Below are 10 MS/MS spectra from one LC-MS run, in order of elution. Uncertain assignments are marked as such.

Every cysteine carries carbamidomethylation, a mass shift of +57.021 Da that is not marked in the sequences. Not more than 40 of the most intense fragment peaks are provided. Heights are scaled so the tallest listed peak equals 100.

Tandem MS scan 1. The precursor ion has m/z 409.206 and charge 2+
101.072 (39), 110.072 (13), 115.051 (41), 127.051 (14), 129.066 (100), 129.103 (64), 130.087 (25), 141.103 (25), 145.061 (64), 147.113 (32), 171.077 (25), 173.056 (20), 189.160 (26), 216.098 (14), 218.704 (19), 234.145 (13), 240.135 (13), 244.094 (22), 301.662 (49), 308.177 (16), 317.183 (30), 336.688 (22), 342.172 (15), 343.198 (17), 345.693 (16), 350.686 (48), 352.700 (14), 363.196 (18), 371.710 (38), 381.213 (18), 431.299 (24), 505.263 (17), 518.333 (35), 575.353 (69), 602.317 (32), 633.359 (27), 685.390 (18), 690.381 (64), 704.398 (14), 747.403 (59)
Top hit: SGAPAAESK
Chance of being right: 85%
Modified residues: none
Molecular formula: C33H56N10O14
Bond coverage: 5 of 8
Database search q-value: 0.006
Protein match: 14 kDa phosphohistidine phosphatase (PHPT1, Q9NRX4)
Measured neutral mass: 816.397 Da
Stretches of unproven order: S1-G2, A5-E7
Annotated peaks: 127.051 (b2-H2O) | 129.103 (y1-H2O) | 130.087 (y1-NH3) | 145.061 (b2) | 147.113 (y1) | 216.098 (b3) | 234.145 (y2) | 240.135 (int. APA) | 301.662 (y6^2) | 505.263 (y5) | 602.317 (y6)

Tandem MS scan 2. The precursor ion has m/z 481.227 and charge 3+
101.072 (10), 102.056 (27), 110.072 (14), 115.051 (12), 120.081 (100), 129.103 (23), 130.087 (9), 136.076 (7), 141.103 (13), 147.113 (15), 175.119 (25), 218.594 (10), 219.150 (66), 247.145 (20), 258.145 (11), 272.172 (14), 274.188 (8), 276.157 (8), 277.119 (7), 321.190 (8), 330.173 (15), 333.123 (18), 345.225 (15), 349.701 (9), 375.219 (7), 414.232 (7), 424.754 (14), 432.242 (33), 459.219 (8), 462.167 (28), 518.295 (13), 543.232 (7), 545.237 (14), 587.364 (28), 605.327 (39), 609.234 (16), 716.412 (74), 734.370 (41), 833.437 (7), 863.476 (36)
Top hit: M[Oxidation]GQEFVESK[GG]EK
Chance of being right: 99%
Modified residues: oxidation on M1 and a diglycine remnant of ubiquitin on K9
Molecular formula: C60H96N16O23S
Bond coverage: 8 of 10
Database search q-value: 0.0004
Protein match: Actin-binding protein WASF2 (WASF2, Q9Y6W5)
Measured neutral mass: 1440.659 Da
Stretches of unproven order: M1-Q3
Annotated peaks: 101.072 (imm Q) | 102.056 (imm E) | 120.081 (imm F) | 129.103 (y1-H2O) | 130.087 (y1-NH3) | 147.113 (y1) | 258.145 (y2-H2O) | 276.157 (y2) | 333.123 (b3) | 459.219 (int. ESK[GG]) | 462.167 (b4) | 518.295 (y3) | 545.237 (b5-CH4SO) | 605.327 (y4) | 609.234 (b5) | 734.370 (y5) | 833.437 (y6)

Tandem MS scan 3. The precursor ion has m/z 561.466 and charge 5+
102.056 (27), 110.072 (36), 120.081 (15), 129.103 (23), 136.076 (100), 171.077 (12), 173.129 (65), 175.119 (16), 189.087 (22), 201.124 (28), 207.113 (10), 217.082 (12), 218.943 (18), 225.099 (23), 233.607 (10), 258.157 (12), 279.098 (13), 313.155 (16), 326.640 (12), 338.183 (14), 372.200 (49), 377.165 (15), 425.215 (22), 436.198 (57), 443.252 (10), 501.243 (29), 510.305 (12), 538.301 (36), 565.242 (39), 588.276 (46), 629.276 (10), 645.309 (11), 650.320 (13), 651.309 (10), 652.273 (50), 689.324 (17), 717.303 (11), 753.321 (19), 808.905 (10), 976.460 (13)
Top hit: SLSHLPLHSSK[GG]EDAYDGVTSENM[Oxidation]R
Chance of being right: 90%
Modified residues: a diglycine remnant of ubiquitin on K11 and oxidation on M23
Molecular formula: C116H183N35O44S
Bond coverage: 11 of 23
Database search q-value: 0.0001
Protein match: Transmembrane protein 106B (TMEM106B, Q9NUM4)
Measured neutral mass: 2802.294 Da
Stretches of unproven order: S1-L2, S3-H4, P6-H8, S9-A14, Y15-G17, N22-M23
Annotated peaks: 102.056 (imm E) | 110.072 (imm H) | 136.076 (imm Y) | 171.077 (int. TS-H2O) | 173.129 (a2) | 175.119 (y1) | 189.087 (int. TS) | 201.124 (b2) | 217.082 (int. SE) | 225.099 (int. SH) | 258.157 (y2-CH4SO) | 279.098 (int. YD) | 326.640 (y5^2) | 338.183 (int. LSH) | 372.200 (y3-CH4SO) | 377.165 (y6^2) | 425.215 (b4) | 436.198 (y3) | 443.252 (b8^2) | 501.243 (y4-CH4SO) | 510.305 (a5) | 538.301 (b5) | 565.242 (y4) | 588.276 (y5-CH4SO) | 651.309 (b17^3) | 652.273 (y5) | 689.324 (y6-CH4SO) | 753.321 (y6) | 808.905 (b14^2) | 976.460 (b17^2)

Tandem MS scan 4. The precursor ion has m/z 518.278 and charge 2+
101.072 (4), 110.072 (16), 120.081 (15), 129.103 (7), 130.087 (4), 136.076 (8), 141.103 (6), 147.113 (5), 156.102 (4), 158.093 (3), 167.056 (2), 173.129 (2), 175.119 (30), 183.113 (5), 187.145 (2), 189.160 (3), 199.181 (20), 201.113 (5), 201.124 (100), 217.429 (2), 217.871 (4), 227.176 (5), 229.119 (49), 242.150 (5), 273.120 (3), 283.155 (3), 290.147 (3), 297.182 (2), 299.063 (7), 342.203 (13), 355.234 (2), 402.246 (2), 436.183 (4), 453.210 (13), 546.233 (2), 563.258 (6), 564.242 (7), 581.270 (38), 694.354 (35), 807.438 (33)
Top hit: DILIQYDR
Chance of being right: 95%
Modified residues: none
Molecular formula: C46H74N12O15
Bond coverage: 6 of 7
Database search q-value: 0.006
Protein match: Small ribosomal subunit protein uS9 (RPS16, P62249)
Measured neutral mass: 1034.541 Da
Stretches of unproven order: D1-I2
Annotated peaks: 101.072 (imm Q) | 136.076 (imm Y) | 158.093 (y1-NH3) | 175.119 (y1) | 199.181 (int. IL-CO) | 201.124 (a2) | 227.176 (int. IL) | 229.119 (b2) | 242.150 (int. IQ) | 273.120 (y2-NH3) | 290.147 (y2) | 342.203 (b3) | 355.234 (int. LIQ) | 436.183 (y3-NH3) | 453.210 (y3) | 563.258 (y4-H2O) | 564.242 (y4-NH3) | 581.270 (y4) | 694.354 (y5) | 807.438 (y6)

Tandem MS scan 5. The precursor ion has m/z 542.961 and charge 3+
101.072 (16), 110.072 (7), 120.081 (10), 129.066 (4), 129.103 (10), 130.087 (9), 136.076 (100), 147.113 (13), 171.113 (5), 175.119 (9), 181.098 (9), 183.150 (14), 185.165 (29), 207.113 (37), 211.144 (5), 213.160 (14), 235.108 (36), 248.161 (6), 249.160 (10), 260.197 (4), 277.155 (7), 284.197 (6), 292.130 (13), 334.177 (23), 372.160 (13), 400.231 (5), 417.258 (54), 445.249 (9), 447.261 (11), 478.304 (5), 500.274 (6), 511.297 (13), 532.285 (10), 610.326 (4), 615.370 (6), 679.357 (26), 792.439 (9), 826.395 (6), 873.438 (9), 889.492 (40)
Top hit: YAVLYQPLFDK[GG]R
Chance of being right: 99%
Modified residues: a diglycine remnant of ubiquitin on K11
Molecular formula: C77H115N19O20
Bond coverage: 10 of 11
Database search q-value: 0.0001
Protein match: Nucleosome assembly protein 1-like 1 (NAP1L1, P55209)
Measured neutral mass: 1625.861 Da
Stretches of unproven order: Y1-A2
Annotated peaks: 101.072 (imm Q) | 120.081 (imm F) | 136.076 (imm Y) | 171.113 (int. AV) | 175.119 (y1) | 183.150 (int. PL-CO) | 185.165 (int. VL-CO) | 207.113 (a2) | 211.144 (int. PL) | 213.160 (int. VL) | 235.108 (b2) | 249.160 (int. LY-CO) | 277.155 (int. LY) | 284.197 (int. AVL) | 292.130 (int. YQ) | 334.177 (b3) | 400.231 (y2-NH3) | 417.258 (y2) | 445.249 (y6^2) | 447.261 (b4) | 500.274 (y7-H2O^2) | 532.285 (y3) | 610.326 (b5) | 679.357 (y4) | 792.439 (y5) | 889.492 (y6)

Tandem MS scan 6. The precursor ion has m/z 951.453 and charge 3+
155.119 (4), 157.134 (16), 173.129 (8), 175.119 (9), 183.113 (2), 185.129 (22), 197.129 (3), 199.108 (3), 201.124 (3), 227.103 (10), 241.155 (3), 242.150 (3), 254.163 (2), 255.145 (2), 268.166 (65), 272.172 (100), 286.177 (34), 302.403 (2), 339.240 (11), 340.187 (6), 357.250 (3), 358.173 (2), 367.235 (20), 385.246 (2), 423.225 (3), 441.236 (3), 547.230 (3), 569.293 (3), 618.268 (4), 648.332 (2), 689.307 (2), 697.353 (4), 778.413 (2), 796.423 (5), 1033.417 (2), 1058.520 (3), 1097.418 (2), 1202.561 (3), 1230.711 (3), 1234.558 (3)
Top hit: ALTVPELTQQVFDAK[GG]NM[Oxidation]M[Oxidation]AACDPR
Chance of being right: 90%
Modified residues: a diglycine remnant of ubiquitin on K15, oxidation on M17 and oxidation on M18
Molecular formula: C119H194N34O41S3
Bond coverage: 9 of 23
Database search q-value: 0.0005
Protein match: Tubulin beta chain (TUBB, P07437)
Measured neutral mass: 2851.337 Da
Stretches of unproven order: A1-L2, P5-K15, N16-M18, C21-D22
Annotated peaks: 157.134 (a2) | 173.129 (int. TV-CO) | 175.119 (y1) | 183.113 (int. TV-H2O) | 185.129 (b2) | 197.129 (int. VP) | 199.108 (int. PE-CO) | 201.124 (int. TV) | 227.103 (int. PE) | 254.163 (y2-H2O) | 255.145 (y2-NH3) | 268.166 (b3-H2O) | 272.172 (y2) | 286.177 (b3) | 340.187 (int. PEL) | 357.250 (a4) | 358.173 (int. TQQ) | 367.235 (b4-H2O) | 385.246 (b4) | 441.236 (int. PELT) | 547.230 (y4) | 569.293 (int. PELTQ) | 618.268 (y5) | 689.307 (y6) | 697.353 (int. PELTQQ) | 1033.417 (y9-CH4SO) | 1097.418 (y9) | 1202.561 (y20-CH4SO^2) | 1234.558 (y20^2)

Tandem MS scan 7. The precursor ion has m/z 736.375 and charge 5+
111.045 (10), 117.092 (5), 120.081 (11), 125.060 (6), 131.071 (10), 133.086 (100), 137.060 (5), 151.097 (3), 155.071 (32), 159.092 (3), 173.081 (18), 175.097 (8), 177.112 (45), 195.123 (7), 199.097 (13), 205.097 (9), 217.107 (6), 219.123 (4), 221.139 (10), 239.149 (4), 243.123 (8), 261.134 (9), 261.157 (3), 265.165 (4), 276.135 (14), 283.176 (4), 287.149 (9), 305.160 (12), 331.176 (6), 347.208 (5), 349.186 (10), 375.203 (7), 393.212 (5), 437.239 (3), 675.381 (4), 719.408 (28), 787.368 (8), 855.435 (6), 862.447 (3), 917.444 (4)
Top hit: LGQHVPTLHPTSEELTIAGM[Oxidation]TFTTFDLGGHVQAR
Chance of being right: 60%
Measured neutral mass: 3676.839 Da
Annotated peaks: 120.081 (imm F) | 862.447 (b16-NH3^2)

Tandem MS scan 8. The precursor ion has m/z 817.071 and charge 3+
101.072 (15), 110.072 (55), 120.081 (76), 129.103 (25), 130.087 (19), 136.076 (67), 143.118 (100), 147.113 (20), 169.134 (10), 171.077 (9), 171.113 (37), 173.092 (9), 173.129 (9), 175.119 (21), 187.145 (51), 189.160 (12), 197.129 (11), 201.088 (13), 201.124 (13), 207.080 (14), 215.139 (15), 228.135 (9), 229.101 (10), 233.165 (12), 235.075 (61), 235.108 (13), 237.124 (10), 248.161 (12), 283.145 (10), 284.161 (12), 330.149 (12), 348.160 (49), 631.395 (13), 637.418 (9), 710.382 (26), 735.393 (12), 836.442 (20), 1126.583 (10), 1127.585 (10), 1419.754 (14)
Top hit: M[Oxidation]SLFYAEATPMLK[GG]TLSDATTK
Chance of being right: 90%
Modified residues: oxidation on M1 and a diglycine remnant of ubiquitin on K13
Molecular formula: C107H173N25O36S2
Bond coverage: 7 of 20
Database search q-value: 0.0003
Protein match: CYFIP-related Rac1 interactor B (CYRIB, Q9NUQ9)
Measured neutral mass: 2448.191 Da
Stretches of unproven order: M1-S2, F4-T9, P10-K13, L15-T19
Annotated peaks: 120.081 (imm F) | 129.103 (y1-H2O) | 130.087 (y1-NH3) | 136.076 (imm Y) | 147.113 (y1) | 171.077 (b2-CH4SO) | 173.092 (int. AT) | 173.129 (int. SL-CO) | 187.145 (int. TL-CO) | 197.129 (int. TL-H2O) | 201.088 (int. AE) | 201.124 (int. SL) | 207.080 (a2) | 215.139 (int. TL) | 229.101 (int. PM) | 235.075 (b2) | 235.108 (int. YA) | 248.161 (y2) | 284.161 (b3-CH4SO) | 330.149 (b3-H2O) | 348.160 (b3) | 710.382 (y12^2) | 735.393 (y7) | 836.442 (y8) | 1419.754 (y12)

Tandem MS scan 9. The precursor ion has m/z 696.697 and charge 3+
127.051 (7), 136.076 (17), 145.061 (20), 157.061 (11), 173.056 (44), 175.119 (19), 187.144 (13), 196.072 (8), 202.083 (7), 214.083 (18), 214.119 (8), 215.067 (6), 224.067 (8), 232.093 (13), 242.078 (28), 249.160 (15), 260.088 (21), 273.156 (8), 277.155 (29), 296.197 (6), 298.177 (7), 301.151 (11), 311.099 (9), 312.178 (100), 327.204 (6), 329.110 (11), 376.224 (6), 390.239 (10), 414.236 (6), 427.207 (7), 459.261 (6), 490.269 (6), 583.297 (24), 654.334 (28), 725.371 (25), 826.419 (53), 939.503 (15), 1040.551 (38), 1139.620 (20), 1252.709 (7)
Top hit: DGSSGGVIYLVTITAAGVDHR
Chance of being right: 99%
Modified residues: none
Molecular formula: C90H146N26O31
Bond coverage: 13 of 20
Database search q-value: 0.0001
Protein match: Proteasome subunit beta type-9 (PSMB9, P28065)
Measured neutral mass: 2087.069 Da
Stretches of unproven order: D1-G2, S4-Y9, G17-V18
Annotated peaks: 136.076 (imm Y) | 145.061 (a2) | 173.056 (b2) | 175.119 (y1) | 202.083 (int. SGG) | 214.119 (int. GGV) | 232.093 (a3) | 242.078 (b3-H2O) | 249.160 (int. IY-CO) | 260.088 (b3) | 277.155 (int. IY) | 301.151 (int. SGGV) | 312.178 (y2) | 327.204 (int. GGVI) | 329.110 (b4-H2O) | 376.224 (int. VIY) | 390.239 (int. IYL) | 427.207 (y3) | 583.297 (y5) | 654.334 (y6) | 725.371 (y7) | 826.419 (y8) | 939.503 (y9) | 1040.551 (y10) | 1139.620 (y11) | 1252.709 (y12)

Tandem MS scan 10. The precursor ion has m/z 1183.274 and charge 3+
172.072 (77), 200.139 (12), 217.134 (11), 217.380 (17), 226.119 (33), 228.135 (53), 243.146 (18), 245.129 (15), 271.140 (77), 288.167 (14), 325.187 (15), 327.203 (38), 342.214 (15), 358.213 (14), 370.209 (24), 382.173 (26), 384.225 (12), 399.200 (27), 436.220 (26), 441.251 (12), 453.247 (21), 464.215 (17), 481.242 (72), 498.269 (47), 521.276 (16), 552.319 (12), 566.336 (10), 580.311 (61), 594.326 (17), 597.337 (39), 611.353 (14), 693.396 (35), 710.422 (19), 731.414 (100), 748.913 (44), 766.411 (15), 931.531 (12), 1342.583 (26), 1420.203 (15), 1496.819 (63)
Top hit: GNVQVVIPFLTESYSSSQDPPEK[GG]SIPICTLK
Chance of being right: 90%
Modified residues: a diglycine remnant of ubiquitin on K23
Molecular formula: C157H251N39O52S
Bond coverage: 10 of 30
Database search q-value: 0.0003
Protein match: Ubiquitin-like modifier-activating enzyme 1 (UBA1, P22314)
Measured neutral mass: 3546.800 Da
Stretches of unproven order: G1-N2, P8-D19, P20-K23, S24-I25, P26-I27, C28-K31
Annotated peaks: 172.072 (b2) | 200.139 (int. VQ-CO) | 217.134 (int. PF-CO) | 228.135 (int. VQ) | 243.146 (a3) | 245.129 (int. PF) | 271.140 (b3) | 327.203 (int. VQV) | 358.213 (int. IPF) | 382.173 (b4-NH3) | 399.200 (b4) | 481.242 (b5-NH3) | 498.269 (b5) | 521.276 (y4) | 580.311 (b6-NH3) | 597.337 (b6) | 693.396 (b7-NH3) | 710.422 (b7) | 731.414 (y6) | 748.913 (y12^2) | 766.411 (int. PPEK[GG]SI) | 931.531 (y8) | 1496.819 (y12)

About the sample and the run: Sample from Homo sapiens. Experimental condition: strain: U2OS; material: cells; treatment: MG132 (proteasome inhibitor); dose: 10 µM; time: 4 h; medium: DMEM with 10% fetal bovine serum; extract: diGly (K-ε-GG) antibody enrichment; fraction: pool P2. Digestion: trypsin. Instrument: Q Exactive, HCD.